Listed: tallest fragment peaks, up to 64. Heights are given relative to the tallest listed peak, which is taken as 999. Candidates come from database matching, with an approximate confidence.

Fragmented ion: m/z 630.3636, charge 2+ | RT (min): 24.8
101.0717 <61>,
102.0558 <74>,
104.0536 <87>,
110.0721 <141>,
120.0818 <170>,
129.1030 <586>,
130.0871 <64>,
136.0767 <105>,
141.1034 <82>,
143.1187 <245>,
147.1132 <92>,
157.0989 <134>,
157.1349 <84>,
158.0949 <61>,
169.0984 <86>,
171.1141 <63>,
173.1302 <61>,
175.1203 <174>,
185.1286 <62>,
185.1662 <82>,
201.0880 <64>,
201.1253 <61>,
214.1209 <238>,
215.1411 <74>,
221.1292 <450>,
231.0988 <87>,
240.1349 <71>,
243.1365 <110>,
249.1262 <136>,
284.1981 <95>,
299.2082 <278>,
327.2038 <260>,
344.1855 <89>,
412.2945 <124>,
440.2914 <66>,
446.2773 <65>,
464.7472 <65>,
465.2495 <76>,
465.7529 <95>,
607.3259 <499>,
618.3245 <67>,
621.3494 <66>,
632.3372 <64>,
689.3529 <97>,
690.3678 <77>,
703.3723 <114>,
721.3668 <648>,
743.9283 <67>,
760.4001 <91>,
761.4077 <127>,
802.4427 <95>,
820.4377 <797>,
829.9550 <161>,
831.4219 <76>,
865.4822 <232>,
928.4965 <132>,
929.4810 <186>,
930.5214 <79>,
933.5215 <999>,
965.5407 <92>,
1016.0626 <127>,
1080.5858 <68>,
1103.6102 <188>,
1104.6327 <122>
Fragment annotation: 129.1030 = a2; 136.0767 = immonium Y; 141.1034 = internal-PA-CO; 143.1187 = internal-GI-CO; 157.0989 = b2; 158.0949 = y1-NH3; 169.0984 = internal-PA; 171.1141 = internal-GI; 175.1203 = y1; 214.1209 = b3; 284.1981 = internal-GIL; 299.2082 = a4; 327.2038 = b4; 412.2945 = a5; 440.2914 = b5; 607.3259 = y5; 621.3494 = parent-H2O++; 721.3668 = y6; 820.4377 = y7; 933.5215 = y8
Sequence: GVGILVNPAYTR
Confidence: 99%
Lower-ranked matches: -
Formula: C57H94N16O16 | Precursor error: +7.4 ppm | Bonds covered: 7 of 11 | From protein: RNA polymerase sigma factor 54 interaction domain protein (DEACI_2528, A0A8S0WPQ9) | Precursor neutral mass: 1258.713 Da
Probable second peptide in the scan: AQAGEALEGMPAAAGDSLAR [z=3] - 446.2773 = y4; 618.3245 = y6; 760.4001 = y8; 928.4965 = y10

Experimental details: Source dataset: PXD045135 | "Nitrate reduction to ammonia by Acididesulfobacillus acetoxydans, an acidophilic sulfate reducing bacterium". The sample originates from Acididesulfobacillus acetoxydans. Sample conditions: strain: DSM 29876; material: cells; medium: anoxic basal medium with glycerol and yeast extract; time: mid-exponential phase; treatment: nitrate as electron acceptor (20 mM nitrate). enzyme=trypsin. Setup: Orbitrap Exploris 480, HCD.